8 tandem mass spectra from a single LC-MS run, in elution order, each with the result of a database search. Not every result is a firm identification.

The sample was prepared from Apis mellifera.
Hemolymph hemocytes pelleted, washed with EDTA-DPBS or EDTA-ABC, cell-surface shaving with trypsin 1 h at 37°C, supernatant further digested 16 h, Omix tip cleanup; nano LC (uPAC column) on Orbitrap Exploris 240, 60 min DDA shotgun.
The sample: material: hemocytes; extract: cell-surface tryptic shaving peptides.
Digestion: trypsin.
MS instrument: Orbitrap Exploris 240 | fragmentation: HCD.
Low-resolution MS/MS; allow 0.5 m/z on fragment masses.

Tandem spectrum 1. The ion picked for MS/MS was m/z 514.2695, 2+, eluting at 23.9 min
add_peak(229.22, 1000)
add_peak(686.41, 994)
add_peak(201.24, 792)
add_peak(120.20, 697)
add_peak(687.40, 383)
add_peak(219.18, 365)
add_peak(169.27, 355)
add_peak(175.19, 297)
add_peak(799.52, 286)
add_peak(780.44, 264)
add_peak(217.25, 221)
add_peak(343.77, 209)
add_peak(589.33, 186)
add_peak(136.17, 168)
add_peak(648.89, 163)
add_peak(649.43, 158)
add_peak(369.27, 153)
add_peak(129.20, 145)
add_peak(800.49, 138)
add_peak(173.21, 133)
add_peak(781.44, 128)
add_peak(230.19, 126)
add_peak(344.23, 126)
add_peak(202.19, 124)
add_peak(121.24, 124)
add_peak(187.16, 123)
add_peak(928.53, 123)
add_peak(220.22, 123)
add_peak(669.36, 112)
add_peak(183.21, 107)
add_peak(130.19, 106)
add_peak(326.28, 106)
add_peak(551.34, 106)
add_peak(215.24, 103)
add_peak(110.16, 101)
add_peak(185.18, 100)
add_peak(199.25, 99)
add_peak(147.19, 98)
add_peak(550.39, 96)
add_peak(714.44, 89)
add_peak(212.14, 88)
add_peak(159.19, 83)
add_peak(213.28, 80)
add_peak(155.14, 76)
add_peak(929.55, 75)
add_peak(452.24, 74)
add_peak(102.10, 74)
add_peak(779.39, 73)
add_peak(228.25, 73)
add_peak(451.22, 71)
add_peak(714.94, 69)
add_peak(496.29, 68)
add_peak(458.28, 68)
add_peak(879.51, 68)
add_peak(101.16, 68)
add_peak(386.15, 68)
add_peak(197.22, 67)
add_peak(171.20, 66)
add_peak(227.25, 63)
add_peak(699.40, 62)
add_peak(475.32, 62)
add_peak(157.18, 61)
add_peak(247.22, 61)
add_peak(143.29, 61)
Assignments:
  175.19 y1
  475.32 y3
  589.33 y4
  686.41 y5
  343.77 y5++
  799.52 y6
  928.53 y7
  229.22 b2
  157.18 y1-H2O
  458.28 y3-NH3
  669.36 y5-NH3
  649.43 b6-H2O
  201.24 a2
  159.19 imm(W)
  687.40 y5 M+1
  800.49 y6 M+1
  929.55 y7 M+1
ID: VELPNNWR 0.99
Modified residues: none
Precursor mass error: -0.2 ppm
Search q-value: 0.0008

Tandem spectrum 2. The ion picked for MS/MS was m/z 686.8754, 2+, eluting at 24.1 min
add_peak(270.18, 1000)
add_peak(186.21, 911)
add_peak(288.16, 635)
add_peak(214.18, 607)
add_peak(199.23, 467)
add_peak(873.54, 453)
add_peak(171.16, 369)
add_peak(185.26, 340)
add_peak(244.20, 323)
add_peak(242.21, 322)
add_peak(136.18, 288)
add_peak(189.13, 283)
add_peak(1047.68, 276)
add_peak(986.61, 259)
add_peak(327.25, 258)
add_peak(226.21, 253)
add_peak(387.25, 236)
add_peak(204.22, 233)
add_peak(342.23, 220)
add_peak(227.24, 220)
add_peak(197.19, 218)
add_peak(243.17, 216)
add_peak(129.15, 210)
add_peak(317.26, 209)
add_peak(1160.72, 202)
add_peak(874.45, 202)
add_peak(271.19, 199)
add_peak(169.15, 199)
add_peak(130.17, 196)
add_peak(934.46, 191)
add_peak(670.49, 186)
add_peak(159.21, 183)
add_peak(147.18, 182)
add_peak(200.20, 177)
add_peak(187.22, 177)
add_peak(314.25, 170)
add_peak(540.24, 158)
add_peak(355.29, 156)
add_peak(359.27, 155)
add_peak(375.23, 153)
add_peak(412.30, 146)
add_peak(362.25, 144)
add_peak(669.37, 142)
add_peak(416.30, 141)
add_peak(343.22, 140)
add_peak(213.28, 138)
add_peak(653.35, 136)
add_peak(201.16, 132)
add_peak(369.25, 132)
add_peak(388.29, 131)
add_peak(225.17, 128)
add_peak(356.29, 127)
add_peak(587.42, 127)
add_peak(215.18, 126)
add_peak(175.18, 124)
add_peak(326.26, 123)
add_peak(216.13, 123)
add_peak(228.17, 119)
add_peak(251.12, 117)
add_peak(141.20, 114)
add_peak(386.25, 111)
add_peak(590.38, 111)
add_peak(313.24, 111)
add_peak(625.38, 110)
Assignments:
  147.18 y1
  204.22 y2
  317.26 y3
  416.30 y4
  587.42 y6
  873.54 y9
  986.61 y10
  189.13 b2
  288.16 b3
  387.25 b4
  129.15 y1-H2O
  186.21 y2-H2O
  171.16 b2-H2O
  270.18 b3-H2O
  369.25 b4-H2O
  653.35 b7-H2O
  359.27 a4
  874.45 y9 M+1
ID: TSVVIGNDGNVLGK 0.99
Modified residues: none
Precursor mass error: +0.3 ppm
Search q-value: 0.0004

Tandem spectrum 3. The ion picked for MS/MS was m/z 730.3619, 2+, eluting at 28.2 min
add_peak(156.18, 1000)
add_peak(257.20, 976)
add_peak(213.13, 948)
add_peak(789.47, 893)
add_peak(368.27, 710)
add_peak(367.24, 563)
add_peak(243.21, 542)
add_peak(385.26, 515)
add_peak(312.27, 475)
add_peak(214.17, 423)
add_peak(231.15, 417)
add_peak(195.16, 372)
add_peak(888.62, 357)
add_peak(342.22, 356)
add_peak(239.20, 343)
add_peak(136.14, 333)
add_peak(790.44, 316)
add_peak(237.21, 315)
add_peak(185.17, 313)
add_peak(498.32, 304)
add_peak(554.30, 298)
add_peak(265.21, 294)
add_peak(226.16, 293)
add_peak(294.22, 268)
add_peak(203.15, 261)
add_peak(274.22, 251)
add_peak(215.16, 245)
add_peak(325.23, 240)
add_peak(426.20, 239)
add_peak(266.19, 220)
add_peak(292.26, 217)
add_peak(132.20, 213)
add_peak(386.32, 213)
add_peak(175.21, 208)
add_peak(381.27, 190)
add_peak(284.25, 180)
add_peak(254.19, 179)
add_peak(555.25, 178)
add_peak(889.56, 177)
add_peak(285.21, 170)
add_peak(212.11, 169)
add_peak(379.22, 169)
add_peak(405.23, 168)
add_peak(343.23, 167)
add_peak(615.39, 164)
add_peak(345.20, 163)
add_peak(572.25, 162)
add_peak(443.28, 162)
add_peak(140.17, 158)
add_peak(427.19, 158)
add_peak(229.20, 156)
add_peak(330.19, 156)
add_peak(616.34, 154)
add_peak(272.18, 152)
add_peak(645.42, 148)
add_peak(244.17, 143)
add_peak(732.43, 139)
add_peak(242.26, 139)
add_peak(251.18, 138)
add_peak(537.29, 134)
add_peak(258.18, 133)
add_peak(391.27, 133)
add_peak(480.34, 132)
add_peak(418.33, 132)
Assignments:
  156.18 y1
  257.20 y2
  385.26 y3
  498.32 y4
  645.42 y5
  732.43 y6
  789.47 y7
  888.62 y8
  615.39 y11++
  231.15 b2
  330.19 b3
  572.25 b5
  480.34 y4-H2O
  213.13 b2-H2O
  312.27 b3-H2O
  426.20 b4-H2O
  554.30 b5-H2O
  203.15 a2
  790.44 y7 M+1
  889.56 y8 M+1
ID: ETVNQVGSFIQTH 0.99
Modified residues: none
Precursor mass error: -0.7 ppm
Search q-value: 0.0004

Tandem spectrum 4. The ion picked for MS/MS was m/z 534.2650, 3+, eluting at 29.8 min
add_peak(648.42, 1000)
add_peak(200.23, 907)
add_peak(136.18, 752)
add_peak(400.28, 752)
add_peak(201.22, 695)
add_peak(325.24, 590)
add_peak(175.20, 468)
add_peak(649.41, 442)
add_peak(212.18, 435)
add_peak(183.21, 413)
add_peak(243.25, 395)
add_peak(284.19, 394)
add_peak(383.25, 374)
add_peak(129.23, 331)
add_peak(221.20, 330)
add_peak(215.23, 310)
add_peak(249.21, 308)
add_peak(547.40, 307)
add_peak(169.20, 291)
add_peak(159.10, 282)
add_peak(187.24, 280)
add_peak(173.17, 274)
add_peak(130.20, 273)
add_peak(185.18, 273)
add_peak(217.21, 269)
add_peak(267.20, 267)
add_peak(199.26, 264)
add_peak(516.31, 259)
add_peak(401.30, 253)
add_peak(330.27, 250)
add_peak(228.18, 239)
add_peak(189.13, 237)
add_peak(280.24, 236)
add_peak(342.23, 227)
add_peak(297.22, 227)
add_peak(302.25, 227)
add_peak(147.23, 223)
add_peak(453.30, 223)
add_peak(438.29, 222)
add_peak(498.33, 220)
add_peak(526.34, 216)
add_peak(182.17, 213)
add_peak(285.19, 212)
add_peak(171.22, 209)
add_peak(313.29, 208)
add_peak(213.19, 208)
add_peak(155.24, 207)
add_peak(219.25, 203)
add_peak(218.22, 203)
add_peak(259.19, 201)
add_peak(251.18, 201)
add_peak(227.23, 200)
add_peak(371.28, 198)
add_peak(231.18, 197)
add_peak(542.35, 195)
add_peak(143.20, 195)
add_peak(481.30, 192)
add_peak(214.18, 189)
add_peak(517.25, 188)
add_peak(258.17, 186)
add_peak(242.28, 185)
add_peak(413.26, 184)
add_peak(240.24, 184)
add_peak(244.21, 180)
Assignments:
  175.20 y1
  400.28 y3
  547.40 y4
  648.42 y5
  189.13 b2
  302.25 b3
  136.18 imm(Y)
  401.30 y3 M+1
  649.41 y5 M+1
ID: STIMYSNGVTFPQR 0.85; else anything else 0.15
Modified residues: none
Precursor mass error: +1.0 ppm
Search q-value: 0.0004

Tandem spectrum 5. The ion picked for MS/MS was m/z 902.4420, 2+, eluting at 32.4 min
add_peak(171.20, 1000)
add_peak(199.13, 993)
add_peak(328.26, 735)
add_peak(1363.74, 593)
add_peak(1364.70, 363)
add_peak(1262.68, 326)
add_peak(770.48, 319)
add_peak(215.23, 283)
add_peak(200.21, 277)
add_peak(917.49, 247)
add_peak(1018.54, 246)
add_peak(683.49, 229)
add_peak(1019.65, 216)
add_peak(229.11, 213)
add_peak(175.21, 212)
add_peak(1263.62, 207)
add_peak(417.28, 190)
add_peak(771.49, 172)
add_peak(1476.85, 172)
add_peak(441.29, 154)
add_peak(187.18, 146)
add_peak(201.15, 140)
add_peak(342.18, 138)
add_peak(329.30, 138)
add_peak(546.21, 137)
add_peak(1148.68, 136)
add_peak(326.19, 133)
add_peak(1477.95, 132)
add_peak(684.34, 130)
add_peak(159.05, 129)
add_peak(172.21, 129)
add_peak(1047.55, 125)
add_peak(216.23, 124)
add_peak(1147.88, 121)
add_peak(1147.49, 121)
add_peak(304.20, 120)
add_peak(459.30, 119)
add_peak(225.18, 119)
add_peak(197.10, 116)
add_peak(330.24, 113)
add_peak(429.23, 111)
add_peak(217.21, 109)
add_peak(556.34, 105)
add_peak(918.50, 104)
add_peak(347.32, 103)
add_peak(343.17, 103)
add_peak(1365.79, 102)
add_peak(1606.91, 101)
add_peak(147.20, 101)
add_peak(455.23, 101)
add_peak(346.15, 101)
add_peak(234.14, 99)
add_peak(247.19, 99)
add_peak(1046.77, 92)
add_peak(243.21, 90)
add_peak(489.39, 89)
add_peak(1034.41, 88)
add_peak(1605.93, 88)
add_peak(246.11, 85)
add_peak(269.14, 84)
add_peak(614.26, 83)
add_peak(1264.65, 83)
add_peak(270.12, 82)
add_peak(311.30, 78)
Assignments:
  175.21 y1
  304.20 y2
  417.28 y3
  546.21 y4
  683.49 y5
  770.48 y6
  917.49 y7
  459.30 y7++
  1018.54 y8
  1147.49 y9
  1262.68 y10
  1363.74 y11
  1476.85 y12
  1605.93 y13
  199.13 b2
  328.26 b3
  441.29 b4
  311.30 b3-NH3
  171.20 a2
  684.34 y5 M+1
  771.49 y6 M+1
  918.50 y7 M+1
  1263.62 y10 M+1
  1364.70 y11 M+1
  1477.95 y12 M+1
  1606.91 y13 M+1
ID: VVELTDETFSHELER 0.99
Modified residues: none
Precursor mass error: +0.4 ppm
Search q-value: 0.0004

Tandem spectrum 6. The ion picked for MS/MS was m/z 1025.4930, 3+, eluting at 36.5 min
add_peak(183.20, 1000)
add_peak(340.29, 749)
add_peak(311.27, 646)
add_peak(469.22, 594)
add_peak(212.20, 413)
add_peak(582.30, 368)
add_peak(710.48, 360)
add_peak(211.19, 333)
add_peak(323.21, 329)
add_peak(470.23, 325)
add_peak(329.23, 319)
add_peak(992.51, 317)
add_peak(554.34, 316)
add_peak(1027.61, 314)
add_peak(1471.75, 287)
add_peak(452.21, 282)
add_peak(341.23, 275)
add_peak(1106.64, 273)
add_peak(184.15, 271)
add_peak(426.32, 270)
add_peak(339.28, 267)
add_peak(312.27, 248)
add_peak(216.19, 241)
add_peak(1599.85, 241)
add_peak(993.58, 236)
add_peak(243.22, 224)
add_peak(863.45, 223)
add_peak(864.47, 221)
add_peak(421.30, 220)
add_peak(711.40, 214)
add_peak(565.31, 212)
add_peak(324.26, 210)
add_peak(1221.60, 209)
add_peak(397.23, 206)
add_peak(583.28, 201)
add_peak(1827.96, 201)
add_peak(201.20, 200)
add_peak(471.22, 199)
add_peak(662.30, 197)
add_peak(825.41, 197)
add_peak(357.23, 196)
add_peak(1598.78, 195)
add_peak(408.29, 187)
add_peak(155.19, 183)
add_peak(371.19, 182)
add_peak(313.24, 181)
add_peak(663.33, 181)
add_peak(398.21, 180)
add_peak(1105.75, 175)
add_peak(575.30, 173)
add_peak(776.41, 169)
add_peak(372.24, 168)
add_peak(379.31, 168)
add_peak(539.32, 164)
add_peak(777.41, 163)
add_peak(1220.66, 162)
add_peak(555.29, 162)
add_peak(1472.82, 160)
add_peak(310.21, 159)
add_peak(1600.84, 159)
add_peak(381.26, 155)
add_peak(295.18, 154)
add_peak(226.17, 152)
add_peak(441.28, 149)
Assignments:
  310.21 y2
  575.30 y4
  662.30 y5
  777.41 y6
  864.47 y7
  1106.64 y9
  1221.60 y10
  1471.75 y12
  1599.85 y14
  201.20 b2
  329.23 b3
  426.32 b4
  539.32 b5
  421.30 y3-NH3
  183.20 b2-H2O
  311.27 b3-H2O
  408.29 b4-H2O
  1472.82 y12 M+1
  1600.84 y14 M+1
ID: ISQPIPNQELQNLGASYDIESN(deam)SHQYK 0.50; else ISQPIPNQELQN(deam)LGASYDIESNSHQYK 0.15; else ISQPIPN(deam)QELQNLGASYDIESNSHQYK 0.15; else anything else 0.20

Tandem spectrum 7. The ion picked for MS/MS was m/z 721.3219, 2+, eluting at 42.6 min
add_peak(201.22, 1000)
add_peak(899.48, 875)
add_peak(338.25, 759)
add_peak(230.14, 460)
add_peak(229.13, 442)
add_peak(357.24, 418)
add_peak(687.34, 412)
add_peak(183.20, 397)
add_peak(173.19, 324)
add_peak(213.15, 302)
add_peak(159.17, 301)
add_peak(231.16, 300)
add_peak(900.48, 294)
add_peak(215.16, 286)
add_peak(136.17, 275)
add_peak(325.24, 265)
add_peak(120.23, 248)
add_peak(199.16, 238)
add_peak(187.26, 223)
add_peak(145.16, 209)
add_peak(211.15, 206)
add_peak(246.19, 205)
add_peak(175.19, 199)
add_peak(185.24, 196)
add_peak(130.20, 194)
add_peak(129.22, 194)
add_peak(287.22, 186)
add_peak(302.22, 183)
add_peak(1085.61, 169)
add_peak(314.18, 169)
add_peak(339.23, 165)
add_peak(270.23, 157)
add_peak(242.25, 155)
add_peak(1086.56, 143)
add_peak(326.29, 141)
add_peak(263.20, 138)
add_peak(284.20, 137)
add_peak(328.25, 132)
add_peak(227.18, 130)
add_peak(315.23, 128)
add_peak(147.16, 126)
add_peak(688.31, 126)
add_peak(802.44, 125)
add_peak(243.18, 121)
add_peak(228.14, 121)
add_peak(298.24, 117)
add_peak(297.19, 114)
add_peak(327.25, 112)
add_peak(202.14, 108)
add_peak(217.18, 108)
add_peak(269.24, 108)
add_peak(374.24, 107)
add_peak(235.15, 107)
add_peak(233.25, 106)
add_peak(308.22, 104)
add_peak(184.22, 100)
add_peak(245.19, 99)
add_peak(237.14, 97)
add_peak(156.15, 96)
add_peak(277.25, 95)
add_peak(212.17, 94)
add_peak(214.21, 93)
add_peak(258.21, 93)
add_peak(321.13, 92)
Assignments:
  175.19 y1
  338.25 y2
  687.34 y5
  802.44 y6
  899.48 y7
  1085.61 y8
  229.13 b2
  357.24 b3
  211.15 b2-H2O
  201.22 a2
  120.23 imm(F)
  136.17 imm(Y)
  159.17 imm(W)
  688.31 y5 M+1
  900.48 y7 M+1
  1086.56 y8 M+1
ID: DIQWPDFSDYR 0.99
Modified residues: none
Precursor mass error: -1.2 ppm
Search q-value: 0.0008

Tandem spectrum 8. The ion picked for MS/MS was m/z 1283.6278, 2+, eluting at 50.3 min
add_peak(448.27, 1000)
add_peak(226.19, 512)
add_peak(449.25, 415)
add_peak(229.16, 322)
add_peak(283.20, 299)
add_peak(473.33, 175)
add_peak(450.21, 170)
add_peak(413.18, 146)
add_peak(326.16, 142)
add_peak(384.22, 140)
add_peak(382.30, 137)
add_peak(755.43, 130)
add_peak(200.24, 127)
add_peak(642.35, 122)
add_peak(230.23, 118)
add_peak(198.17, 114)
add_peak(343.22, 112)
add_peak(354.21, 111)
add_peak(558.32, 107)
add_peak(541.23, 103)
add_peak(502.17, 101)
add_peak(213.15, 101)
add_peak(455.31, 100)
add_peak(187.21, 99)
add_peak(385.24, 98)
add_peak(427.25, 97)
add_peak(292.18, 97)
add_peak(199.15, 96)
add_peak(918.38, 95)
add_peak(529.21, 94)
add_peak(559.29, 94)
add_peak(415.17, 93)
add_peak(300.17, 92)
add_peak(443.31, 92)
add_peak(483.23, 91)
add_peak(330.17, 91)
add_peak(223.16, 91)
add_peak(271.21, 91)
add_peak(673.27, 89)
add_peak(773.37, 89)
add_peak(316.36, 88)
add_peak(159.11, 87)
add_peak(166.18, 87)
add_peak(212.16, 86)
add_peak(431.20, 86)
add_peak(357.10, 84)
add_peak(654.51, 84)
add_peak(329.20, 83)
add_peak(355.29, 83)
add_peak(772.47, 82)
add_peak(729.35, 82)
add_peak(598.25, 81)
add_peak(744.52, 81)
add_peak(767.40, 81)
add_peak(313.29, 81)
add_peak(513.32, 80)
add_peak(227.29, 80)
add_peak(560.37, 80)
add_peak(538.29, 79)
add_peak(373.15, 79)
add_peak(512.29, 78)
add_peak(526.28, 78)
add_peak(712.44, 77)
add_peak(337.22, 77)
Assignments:
  166.18 y1
  223.16 y2
  448.27 y4
  187.21 b2
  300.17 b3
  415.17 b4
  502.17 b5
  673.27 b7
  772.47 b8
  431.20 y4-NH3
  558.32 y5-H2O
  541.23 b6-H2O
  755.43 b8-NH3
  159.11 a2
  449.25 y4 M+1
ID: DAIDSGNVITPQGVFLSLYQPQGM(ox) 0.45; else anything else 0.55